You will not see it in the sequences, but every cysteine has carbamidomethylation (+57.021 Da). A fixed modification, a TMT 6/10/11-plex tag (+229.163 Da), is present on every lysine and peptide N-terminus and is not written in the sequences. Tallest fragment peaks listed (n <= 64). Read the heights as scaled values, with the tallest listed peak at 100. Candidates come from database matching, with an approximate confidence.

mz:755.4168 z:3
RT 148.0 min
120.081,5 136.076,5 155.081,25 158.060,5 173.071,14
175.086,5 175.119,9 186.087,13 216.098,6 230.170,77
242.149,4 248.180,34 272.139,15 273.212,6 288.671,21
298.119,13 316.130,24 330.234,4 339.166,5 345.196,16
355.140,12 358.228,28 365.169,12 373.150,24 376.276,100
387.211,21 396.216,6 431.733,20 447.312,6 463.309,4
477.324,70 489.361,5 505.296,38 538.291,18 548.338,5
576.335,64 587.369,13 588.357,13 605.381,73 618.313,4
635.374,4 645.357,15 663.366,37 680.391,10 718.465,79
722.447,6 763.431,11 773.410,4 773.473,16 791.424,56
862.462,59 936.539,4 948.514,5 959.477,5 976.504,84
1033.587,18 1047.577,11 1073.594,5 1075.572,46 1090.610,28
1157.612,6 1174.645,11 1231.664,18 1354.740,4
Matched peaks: y1+ at 376.276 | b7+ at 976.504 | y4+ at 718.465 | cleaved tag at 230.170 | y3+ at 605.381 | y2+ at 477.324 | b3+ at 576.335 | b6+ at 862.462 | b5+ at 791.424 | b8+ at 1075.572 | b2+ at 505.296 | b4+ at 663.366 | y7+ at 1090.610 | b1+ at 358.228 | internal-GP at 155.081 | internal-PW[+31.9898] at 316.130 | internal-GPW[+31.9898] at 373.150 | b10+ at 1231.664 | y6+ at 1033.587 | b4-H2O+ at 645.357 | y3-NH3+ at 588.357 | internal-AN at 186.087 | y3-H2O+ at 587.369 | b9+ at 1174.645 | a5+ at 763.431 | a8+ at 1047.577 | internal-SQ at 216.098 | b9-NH3+ at 1157.612 | imm. F at 120.081 | a7+ at 948.514 | b7-NH3+ at 959.477 | a3+ at 548.338 | y5+ at 936.539 | b5-H2O+ at 773.410 | a4+ at 635.374 | internal-IQ at 242.149 | a1+ at 330.234
Top candidate: QFASQANVVGPW[+31.9898]IQTK
Estimated confidence: 90%
PTMs: dioxidation on W12
Precursor error: -3.6 ppm
Explained intensity: 79%
Bonds covered: 15 of 15
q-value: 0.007
Neutral mass: 2263.229 Da
Stretches of unproven order: none

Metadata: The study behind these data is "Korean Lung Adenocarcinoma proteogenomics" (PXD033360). Organism of origin: Homo sapiens. Experimental condition: material: lung tissue; clinical group: never-smoker lung adenocarcinoma without EGFR or ALK alteration; extract: tryptic peptides, high-pH reversed-phase fraction, global proteome; fraction: 13. The peptides come from proteins digested with trypsin. Which instrument and fragmentation? Q Exactive and HCD.